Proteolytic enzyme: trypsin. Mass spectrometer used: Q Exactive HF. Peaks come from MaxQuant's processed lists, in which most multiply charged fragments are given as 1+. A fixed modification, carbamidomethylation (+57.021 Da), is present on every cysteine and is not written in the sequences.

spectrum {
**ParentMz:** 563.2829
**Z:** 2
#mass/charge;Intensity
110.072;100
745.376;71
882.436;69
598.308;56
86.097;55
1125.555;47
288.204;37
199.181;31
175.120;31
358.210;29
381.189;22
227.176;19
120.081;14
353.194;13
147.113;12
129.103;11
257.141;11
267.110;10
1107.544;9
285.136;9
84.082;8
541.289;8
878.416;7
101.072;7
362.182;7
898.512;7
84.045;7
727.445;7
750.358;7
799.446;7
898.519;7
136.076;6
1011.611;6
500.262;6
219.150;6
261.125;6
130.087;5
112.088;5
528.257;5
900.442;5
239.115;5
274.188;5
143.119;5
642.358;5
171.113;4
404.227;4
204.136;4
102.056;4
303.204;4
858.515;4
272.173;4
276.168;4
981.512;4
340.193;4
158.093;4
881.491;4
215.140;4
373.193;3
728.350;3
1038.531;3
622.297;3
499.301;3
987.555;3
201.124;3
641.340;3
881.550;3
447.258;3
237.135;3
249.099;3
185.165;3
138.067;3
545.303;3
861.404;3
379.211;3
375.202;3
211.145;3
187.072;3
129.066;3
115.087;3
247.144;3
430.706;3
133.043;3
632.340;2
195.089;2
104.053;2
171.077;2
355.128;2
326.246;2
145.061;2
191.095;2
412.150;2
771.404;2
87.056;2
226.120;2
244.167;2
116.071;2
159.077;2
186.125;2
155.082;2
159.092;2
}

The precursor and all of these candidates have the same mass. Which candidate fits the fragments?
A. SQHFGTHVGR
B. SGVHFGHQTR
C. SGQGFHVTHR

B

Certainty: 99%
Fragment assignments: 175.12 is y1, 276.17 is y2, 404.23 is y3, 541.29 is y4, 598.31 is y5, 745.38 is y6, 373.19 is y6++, 882.44 is y7, 981.51 is y8, 1038.53 is y9, 145.06 is b2, 381.19 is b4, 528.26 is b5, 158.09 is y1-NH3, 728.35 is y6-NH3, 226.12 is b3-H2O, 353.19 is a4, 500.26 is a5, 1125.56 is precursor, 195.09 is internal GH, 237.14 is internal VH, 257.14 is internal HF-CO, 285.14 is internal HF, 84.05 is immonium Q-NH3, 101.07 is immonium Q, 110.07 is immonium H, 112.09 is immonium R-NH3, 120.08 is immonium F